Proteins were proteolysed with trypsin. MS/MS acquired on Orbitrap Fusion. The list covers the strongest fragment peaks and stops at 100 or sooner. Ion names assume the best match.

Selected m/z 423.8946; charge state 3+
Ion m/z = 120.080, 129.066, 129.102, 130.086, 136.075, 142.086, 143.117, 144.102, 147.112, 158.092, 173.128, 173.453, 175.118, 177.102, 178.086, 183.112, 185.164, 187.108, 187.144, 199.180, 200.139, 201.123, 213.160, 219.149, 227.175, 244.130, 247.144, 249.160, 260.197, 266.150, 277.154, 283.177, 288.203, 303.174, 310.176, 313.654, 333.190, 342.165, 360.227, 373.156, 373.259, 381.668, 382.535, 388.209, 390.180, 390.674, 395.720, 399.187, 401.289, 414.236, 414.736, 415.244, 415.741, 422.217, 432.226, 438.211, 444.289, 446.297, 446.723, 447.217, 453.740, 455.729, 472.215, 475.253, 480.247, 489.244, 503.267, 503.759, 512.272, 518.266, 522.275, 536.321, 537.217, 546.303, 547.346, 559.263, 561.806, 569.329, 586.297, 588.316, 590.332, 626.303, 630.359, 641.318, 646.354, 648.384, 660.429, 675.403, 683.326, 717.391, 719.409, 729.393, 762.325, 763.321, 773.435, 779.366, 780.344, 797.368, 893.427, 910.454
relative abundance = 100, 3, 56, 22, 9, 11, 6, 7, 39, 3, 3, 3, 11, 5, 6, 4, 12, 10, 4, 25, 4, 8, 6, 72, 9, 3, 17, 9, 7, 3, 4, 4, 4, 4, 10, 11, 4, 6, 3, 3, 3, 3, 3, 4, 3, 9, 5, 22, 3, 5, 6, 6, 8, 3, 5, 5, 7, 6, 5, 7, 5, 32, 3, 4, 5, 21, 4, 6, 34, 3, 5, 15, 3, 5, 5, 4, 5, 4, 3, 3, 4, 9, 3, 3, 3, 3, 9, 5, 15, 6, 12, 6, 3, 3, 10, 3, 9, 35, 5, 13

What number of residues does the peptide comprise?
Its length is 12 residues.

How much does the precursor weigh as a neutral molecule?
It is 1268.662 Da, since (m/z − 1.00728) × 3 gives that value.

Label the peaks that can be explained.
147.112: y1 +K, 432.226: y4 +GNN, 489.244: y5 +G, 626.303: y6 +H, 313.654: y6(2+), 683.326: y7 +G, 342.165: y7(2+), 797.368: y8 +N, 399.187: y8(2+), 910.454: y9 +L, 455.729: y9(2+), 512.272: y10(2+) +I, 561.806: y11(2+) +V, 247.144: b2 +FV, 360.227: b3 +I, 129.102: y1-H2O, 130.086: y1-NH3, 244.130: y2-NH3, 472.215: y5-NH3, 780.344: y8-NH3, 390.674: y8-NH3(2+), 893.427: y9-NH3, 447.217: y9-NH3(2+), 503.759: y10-NH3(2+), 219.149: a2, 185.164: internal VI-CO, 199.180: internal IL-CO, 213.160: internal VI, 227.175: internal IL, 422.217: internal LNGH, 120.080: imm. F

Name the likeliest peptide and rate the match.
FVILNGHGGNNK (confident)

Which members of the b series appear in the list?
b2 and b3.